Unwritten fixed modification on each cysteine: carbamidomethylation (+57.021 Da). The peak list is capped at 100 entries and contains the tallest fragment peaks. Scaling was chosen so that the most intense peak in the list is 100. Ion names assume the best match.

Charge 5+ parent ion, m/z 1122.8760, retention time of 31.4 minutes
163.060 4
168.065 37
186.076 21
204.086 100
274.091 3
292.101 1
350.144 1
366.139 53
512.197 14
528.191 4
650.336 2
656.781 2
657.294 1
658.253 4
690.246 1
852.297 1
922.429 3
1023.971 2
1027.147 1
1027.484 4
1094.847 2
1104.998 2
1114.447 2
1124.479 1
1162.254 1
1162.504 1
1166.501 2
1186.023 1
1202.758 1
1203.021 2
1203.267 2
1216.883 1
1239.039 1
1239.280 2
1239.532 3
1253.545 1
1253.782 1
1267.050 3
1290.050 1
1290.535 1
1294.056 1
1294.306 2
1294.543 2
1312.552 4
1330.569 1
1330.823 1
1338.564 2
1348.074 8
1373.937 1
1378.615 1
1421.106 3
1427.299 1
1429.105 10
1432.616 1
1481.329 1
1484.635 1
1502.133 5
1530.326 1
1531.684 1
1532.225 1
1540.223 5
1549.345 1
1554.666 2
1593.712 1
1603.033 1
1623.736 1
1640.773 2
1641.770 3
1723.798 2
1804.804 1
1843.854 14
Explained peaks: nothing assigned
Proposed sequence: no confident match

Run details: Enzymatic digestion was performed using trypsin. The method of fragmentation was HCD.